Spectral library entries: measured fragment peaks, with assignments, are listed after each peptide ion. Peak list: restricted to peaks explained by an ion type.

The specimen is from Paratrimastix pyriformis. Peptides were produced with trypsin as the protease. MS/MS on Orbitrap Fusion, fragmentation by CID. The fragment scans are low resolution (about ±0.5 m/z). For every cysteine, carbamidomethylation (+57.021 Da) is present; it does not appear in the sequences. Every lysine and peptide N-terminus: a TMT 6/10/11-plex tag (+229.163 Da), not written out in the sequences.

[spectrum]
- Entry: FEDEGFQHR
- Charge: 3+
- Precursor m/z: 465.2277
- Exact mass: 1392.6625
# Product m/z	Int.	Ion
175.15	150	y1
294.28	194	y4(2+) or y2-H2O
312.23	216	y2
322.79	494	y5(2+)
387.23	648	y6(2+)
435.84	149	y7-H2O(2+)
440.27	396	y3
441.38	131	y3 iso1
459.30	807	p-H2O(3+)
587.35	236	y4
621.46	1000	b3
644.26	193	y5
750.36	227	b4
807.38	297	b5
Certainty: 0.99